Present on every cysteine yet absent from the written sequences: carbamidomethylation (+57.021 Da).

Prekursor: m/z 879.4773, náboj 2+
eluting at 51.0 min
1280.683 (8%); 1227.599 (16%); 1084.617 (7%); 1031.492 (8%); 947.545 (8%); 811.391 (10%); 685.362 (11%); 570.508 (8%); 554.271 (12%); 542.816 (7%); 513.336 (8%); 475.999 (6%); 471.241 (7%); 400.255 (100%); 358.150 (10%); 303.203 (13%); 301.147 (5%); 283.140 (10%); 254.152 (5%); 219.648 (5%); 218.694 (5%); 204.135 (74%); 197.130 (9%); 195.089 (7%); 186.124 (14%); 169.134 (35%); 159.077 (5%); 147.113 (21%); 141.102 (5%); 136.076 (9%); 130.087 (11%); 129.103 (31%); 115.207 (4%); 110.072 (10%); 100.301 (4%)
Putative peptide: SSDGLTIHGYLTLPVGK - confident
Mods: none
Elemental formula: C79H128N20O25
Mass error: +2.3 ppm
Bond coverage: 8 of 16
Protein match: Peptidase S9 prolyl oligopeptidase active sitedomain-containing protein (TPE_2272, S6A4T1)
Position in protein: 383-399
Fragment matches:
- y4, 400.255
- y2, 204.135
- int. PV-CO, 169.134
- y1-H2O, 129.103
- y1, 147.113
- b12-H2O, 1227.599
- y2-H2O, 186.124
- y3, 303.203
- y1-NH3, 130.087
- b8, 811.391
- int. HGY, 358.150
- Imm-H, 110.072
- int. PV, 197.130
- Imm-Y, 136.076
- y9, 947.545
- b10, 1031.492
- y5, 513.336
- y10++, 542.816
- int. HG, 195.089
- y10, 1084.617
- int. PVG, 254.152

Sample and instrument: Recorded for this sample: organism: Treponema pedis; material: cell pellet. The digestion used trypsin. Instrument for these spectra: Q Exactive.